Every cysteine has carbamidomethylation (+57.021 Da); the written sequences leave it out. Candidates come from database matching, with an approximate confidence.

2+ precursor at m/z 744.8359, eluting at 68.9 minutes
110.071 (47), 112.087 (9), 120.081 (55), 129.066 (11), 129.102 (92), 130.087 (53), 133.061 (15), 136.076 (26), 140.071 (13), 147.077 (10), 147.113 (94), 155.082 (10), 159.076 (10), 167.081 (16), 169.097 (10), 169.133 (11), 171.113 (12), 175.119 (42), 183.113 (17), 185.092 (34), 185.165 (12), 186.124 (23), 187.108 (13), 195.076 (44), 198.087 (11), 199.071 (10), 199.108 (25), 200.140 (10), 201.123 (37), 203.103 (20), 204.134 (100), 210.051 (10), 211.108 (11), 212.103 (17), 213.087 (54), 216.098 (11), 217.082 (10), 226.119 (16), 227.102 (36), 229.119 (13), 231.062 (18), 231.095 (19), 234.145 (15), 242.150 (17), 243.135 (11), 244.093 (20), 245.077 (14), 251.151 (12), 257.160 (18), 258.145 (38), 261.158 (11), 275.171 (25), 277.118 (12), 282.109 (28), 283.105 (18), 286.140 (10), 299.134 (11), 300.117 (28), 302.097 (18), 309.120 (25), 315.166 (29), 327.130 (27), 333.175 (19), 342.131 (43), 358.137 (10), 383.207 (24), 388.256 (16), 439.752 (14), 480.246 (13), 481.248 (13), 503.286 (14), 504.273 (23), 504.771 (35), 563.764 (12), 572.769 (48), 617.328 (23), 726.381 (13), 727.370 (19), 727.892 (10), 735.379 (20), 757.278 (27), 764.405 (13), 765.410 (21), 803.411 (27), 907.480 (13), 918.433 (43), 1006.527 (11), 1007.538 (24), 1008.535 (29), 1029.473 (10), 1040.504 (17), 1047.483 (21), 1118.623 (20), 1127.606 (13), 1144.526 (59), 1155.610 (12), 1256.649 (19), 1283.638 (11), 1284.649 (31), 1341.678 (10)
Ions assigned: 147.113 y1 +K | 275.171 y2 +Q | 388.256 y3 +I | 503.286 y4 +D | 617.328 y5 +N | 803.411 y6 +W | 918.433 y7 +D | 1047.483 y8 +E | 1144.526 y9 +P | 572.769 y9++ | 231.095 b2 +ET | 129.102 y1-H2O | 130.087 y1-NH3 | 257.160 y2-H2O | 258.145 y2-NH3 | 1029.473 y8-H2O | 563.764 y9-H2O++ | 213.087 b2-H2O | 327.130 b3-H2O | 203.103 a2 | 342.131 int. PED | 757.278 int. PEDWND
First choice: ETNPEDWNDIQK
Certainty: 0.99
Alternatives: none found
PTMs: none
Molecular formula: C63H93N17O25
Theoretical neutral mass: 1487.6529 Da
Precursor mass error: +3.0 ppm
Share of listed intensity explained: 34%
Backbone bonds with an ion: 10 of 11
From protein: Pyridoxal-dependent decarboxylase domain-containing protein 1 (C14H10.3, B1Q254)
Residues the ladder does not order: E1-T2
Apparently also in the isolation window: RVHELEIEFEGK (2+), giving 204.134 y2 | 333.175 y3 | 480.246 y4 | 764.405 b6 | 1006.527 b8

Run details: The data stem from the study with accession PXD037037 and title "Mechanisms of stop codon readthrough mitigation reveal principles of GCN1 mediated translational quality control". The study's record names Caenorhabditis elegans and Homo sapiens. Peptides were generated by digestion with trypsin. MS/MS on Q Exactive HF, fragmentation by HCD.